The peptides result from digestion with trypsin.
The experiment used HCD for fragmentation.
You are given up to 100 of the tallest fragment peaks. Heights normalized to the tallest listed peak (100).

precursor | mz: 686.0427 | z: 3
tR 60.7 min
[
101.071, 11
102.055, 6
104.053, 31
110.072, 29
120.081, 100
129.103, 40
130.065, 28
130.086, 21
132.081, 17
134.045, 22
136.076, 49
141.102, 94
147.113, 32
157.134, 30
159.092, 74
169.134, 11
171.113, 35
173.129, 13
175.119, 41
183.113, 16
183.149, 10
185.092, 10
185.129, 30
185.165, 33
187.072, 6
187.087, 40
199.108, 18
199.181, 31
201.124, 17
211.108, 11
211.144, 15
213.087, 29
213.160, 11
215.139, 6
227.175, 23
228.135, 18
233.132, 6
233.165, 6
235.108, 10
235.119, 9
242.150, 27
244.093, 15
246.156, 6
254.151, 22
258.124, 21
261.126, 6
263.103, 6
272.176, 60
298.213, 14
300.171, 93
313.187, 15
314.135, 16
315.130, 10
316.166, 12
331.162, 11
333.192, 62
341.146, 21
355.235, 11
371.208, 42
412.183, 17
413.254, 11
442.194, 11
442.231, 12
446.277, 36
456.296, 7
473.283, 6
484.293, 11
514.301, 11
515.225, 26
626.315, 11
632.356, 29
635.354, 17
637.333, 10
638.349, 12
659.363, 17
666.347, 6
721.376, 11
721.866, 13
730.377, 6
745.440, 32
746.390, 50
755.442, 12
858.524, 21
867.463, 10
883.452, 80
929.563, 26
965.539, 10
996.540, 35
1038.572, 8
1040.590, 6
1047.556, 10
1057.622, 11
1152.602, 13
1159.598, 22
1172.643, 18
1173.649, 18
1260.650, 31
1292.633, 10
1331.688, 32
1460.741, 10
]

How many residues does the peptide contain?
Residues: 17.

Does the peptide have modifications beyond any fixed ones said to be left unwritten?
Nope.

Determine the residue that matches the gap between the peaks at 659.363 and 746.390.
The spacing comes out at 87.027. That corresponds to serine (S), residue mass 87.032.

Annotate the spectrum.
ion	m/z
immonium Q	101.071
immonium H	110.072
immonium Y	136.076
immonium W	159.092
y1+	175.119
y2+	246.156
a2+	272.176
AIL internal	298.213
b2+	300.171
LQA internal	313.187
ILQ internal	355.235
b3+	371.208
y7++	442.231
a4+	456.296
y4+	473.283
b4+	484.293
y5+	659.363
y11++	666.347
y12-H2O++	721.376
y12-NH3++	721.866
y12++	730.377
y6+	746.390
y7+	883.452
y8+	996.540
y9+	1159.598
y10+	1260.650
y11+	1331.688

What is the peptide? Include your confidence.
LWAILQATYIHSWNLAR
Probability: 99%

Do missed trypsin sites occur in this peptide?
No missed cleavages.

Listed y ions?
y1, y2, y4, y5, y6, y7, y8, y9, y10, y11 and y12.

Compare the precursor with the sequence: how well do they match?
m/z calculated: 686.0424. Resulting error: +0.4 ppm.